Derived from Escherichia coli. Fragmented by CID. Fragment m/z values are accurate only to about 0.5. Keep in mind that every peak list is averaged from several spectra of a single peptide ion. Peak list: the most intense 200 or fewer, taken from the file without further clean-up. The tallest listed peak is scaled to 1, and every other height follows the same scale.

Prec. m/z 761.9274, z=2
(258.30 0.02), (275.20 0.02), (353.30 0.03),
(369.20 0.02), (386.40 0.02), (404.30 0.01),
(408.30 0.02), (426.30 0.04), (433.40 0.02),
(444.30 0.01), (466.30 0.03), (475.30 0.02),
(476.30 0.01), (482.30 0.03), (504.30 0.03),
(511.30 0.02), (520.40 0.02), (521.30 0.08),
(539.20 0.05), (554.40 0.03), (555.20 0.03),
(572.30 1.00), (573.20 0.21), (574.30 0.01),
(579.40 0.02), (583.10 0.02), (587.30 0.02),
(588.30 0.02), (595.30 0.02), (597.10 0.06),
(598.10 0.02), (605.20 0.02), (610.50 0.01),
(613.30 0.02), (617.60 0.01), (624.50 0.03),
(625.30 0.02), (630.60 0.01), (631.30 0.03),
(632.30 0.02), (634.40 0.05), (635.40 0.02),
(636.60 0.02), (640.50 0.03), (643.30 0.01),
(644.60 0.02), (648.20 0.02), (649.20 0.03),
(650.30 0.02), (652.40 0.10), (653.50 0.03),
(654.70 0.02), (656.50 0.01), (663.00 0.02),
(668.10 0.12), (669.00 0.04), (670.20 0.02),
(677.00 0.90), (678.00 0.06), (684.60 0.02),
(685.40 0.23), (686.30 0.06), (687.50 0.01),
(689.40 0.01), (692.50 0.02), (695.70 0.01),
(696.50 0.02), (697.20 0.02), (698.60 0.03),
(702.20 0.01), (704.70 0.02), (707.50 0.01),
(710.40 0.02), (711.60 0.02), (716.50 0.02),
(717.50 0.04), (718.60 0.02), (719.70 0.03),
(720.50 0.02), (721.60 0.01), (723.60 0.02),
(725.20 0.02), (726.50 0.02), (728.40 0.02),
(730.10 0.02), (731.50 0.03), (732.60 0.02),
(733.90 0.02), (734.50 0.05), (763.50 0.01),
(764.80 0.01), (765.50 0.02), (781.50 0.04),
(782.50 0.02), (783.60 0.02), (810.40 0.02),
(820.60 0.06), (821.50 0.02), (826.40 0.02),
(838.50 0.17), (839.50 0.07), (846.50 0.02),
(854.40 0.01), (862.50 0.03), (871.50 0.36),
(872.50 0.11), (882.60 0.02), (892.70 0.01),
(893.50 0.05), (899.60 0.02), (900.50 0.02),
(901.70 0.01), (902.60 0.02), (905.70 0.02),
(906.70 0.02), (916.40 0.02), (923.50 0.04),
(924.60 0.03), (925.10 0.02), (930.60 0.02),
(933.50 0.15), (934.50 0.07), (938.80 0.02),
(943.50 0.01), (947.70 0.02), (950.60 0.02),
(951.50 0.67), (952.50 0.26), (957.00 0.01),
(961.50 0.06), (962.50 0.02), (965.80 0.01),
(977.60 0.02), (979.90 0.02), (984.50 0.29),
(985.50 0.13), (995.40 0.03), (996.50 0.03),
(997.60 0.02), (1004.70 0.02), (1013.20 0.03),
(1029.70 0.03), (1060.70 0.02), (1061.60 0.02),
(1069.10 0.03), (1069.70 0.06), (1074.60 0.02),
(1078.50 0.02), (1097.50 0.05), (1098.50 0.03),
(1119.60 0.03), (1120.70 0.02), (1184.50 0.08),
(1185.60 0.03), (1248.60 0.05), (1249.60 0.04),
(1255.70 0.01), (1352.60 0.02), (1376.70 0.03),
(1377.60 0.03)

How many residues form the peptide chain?
The peptide is 15 residues long.

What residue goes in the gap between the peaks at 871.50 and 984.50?
The gap amounts to 113.00; the matching residue is leucine or isoleucine (L/I) at residue mass 113.08.

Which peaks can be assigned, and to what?
275.20 y2
426.30 b5
521.30 b6-H2O
572.30 y5
573.20 y5 isotope
634.40 b7-H2O
635.40 b7-H2O isotope
652.40 b7
653.50 b7 isotope
668.10 y13-H2O²⁺
677.00 y13²⁺
685.40 y6
686.30 y6 isotope
838.50 b9
839.50 b9 isotope
871.50 y8
872.50 y8 isotope
933.50 b10-H2O
934.50 b10-H2O isotope
951.50 b10
952.50 b10 isotope
984.50 y9
985.50 y9 isotope
1119.60 b12
1120.70 b12 isotope
1248.60 b13
1249.60 b13 isotope
1376.70 b14
1377.60 b14 isotope

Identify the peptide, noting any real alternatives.
GLPASILDALPAEQK (high)

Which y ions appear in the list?
y2, y5, y6, y8, y9 and y13.

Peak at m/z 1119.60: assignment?
The ion b12 gives the peak at m/z 1119.60; it corresponds to the first 12 residues (GLPASILDALPA), charge 1+.

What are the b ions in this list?
b5, b7, b9, b10, b12, b13 and b14.